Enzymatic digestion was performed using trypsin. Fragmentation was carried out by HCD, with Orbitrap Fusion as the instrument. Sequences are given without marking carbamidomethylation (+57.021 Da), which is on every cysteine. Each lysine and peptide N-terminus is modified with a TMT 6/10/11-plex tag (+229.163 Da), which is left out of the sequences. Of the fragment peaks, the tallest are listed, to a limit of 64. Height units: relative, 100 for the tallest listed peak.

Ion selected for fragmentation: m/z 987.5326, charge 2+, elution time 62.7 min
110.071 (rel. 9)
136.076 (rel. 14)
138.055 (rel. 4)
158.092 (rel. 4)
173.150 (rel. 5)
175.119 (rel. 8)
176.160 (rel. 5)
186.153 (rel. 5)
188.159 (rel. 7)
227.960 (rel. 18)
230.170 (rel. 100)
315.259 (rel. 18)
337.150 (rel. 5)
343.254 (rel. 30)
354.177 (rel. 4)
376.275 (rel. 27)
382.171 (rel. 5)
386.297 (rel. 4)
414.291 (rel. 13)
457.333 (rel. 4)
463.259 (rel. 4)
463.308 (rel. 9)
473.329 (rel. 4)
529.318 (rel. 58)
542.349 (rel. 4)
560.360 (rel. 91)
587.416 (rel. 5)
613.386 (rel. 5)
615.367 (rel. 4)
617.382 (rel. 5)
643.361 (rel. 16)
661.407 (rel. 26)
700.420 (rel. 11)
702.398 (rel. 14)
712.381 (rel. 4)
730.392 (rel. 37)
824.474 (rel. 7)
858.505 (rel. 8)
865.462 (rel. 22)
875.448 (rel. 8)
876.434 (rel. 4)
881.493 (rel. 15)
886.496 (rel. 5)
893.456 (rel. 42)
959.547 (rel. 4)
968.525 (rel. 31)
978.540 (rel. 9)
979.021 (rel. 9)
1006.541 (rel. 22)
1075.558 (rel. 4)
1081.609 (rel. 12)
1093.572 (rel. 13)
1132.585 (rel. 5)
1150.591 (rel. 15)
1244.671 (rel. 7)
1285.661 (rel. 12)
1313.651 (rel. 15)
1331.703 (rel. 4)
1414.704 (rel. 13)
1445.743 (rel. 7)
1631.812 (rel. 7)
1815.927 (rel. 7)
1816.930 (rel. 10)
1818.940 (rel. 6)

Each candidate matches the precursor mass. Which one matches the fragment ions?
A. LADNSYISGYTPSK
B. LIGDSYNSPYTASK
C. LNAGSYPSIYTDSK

LADNSYISGYTPSK (A).

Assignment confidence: confident, 99%
Assigned peaks:
- 136.076: immonium Y
- 230.170: cleaved tag
- 315.259: a(1)
- 343.254: b(1)
- 376.275: y(1)
- 386.297: a(2)
- 414.291: b(2)
- 463.308: y(2)
- 529.318: b(3)
- 542.349: y(3)-H2O
- 560.360: y(3)
- 615.367: a(4)
- 643.361: b(4)
- 661.407: y(4)
- 702.398: a(5)
- 712.381: b(5)-H2O
- 730.392: b(5)
- 824.474: y(5)
- 865.462: a(6)
- 875.448: b(6)-H2O
- 876.434: b(6)-NH3
- 881.493: y(6)
- 893.456: b(6)
- 968.525: y(7)
- 978.540: a(7)
- 979.021: precursor-NH3²⁺
- 1006.541: b(7)
- 1075.558: b(8)-H2O
- 1081.609: y(8)
- 1093.572: b(8)
- 1132.585: b(9)-H2O
- 1150.591: b(9)
- 1244.671: y(9)
- 1285.661: a(10)
- 1313.651: b(10)
- 1331.703: y(10)
- 1414.704: b(11)
- 1445.743: y(11)
- 1631.812: y(13)